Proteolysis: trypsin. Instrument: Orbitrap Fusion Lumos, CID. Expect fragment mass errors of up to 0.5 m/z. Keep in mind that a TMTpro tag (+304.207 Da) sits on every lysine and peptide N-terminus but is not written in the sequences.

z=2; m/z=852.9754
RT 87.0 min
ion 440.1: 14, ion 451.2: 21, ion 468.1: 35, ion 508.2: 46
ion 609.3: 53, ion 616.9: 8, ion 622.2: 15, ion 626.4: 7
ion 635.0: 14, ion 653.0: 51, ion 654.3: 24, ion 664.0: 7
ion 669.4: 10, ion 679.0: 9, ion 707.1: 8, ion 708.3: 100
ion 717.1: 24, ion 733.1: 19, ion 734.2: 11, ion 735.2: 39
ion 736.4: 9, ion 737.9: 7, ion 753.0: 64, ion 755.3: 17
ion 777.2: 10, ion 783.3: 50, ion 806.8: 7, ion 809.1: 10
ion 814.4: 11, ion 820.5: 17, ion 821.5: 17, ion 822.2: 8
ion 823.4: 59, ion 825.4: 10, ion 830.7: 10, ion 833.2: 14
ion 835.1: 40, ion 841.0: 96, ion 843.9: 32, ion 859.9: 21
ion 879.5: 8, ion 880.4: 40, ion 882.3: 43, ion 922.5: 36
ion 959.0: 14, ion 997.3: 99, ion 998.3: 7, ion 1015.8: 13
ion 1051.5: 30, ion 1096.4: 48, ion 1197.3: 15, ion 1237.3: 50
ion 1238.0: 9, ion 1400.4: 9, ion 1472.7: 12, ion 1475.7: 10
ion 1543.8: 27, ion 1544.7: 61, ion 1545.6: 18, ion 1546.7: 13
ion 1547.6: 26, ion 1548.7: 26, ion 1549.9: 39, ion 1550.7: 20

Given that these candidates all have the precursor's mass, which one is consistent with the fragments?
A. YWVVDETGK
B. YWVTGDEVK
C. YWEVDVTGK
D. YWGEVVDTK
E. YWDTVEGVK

C, sequence YWEVDVTGK.

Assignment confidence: 0.99
Peaks accounted for: 708.3 -> y4; 997.3 -> b5; 823.4 -> y5; 609.3 -> y3; 1237.3 -> y8; 783.3 -> b3; 1096.4 -> b6; 508.2 -> y2; 882.3 -> b4; 922.5 -> y6; 468.1 -> b1; 843.9 -> precursor-18^2+; 1051.5 -> y7; 654.3 -> b2; 451.2 -> y1; 755.3 -> a3; 440.1 -> a1; 626.4 -> a2; 998.3 -> b5 isotope